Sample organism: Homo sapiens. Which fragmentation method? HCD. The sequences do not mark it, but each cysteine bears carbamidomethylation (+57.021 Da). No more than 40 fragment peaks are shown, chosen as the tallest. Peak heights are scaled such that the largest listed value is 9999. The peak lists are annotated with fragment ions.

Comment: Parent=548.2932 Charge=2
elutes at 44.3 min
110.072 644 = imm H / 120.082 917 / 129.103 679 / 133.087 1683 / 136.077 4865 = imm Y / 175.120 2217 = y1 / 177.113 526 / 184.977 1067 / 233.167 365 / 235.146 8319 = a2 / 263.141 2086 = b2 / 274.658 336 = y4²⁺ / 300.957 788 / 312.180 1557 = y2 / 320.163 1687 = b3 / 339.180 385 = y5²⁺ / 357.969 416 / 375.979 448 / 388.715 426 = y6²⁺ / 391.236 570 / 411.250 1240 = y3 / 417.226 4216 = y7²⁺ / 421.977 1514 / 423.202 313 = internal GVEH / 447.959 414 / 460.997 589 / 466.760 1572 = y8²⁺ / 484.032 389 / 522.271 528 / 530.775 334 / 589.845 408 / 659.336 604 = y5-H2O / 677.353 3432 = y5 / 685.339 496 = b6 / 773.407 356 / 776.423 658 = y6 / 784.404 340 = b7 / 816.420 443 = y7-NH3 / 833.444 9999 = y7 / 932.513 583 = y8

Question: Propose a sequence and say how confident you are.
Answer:
* YVGVEHVHR [0.99]

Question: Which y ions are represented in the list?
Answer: y1, y2, y3, y4, y5, y6, y7 and y8.

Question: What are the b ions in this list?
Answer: b2, b3, b6 and b7.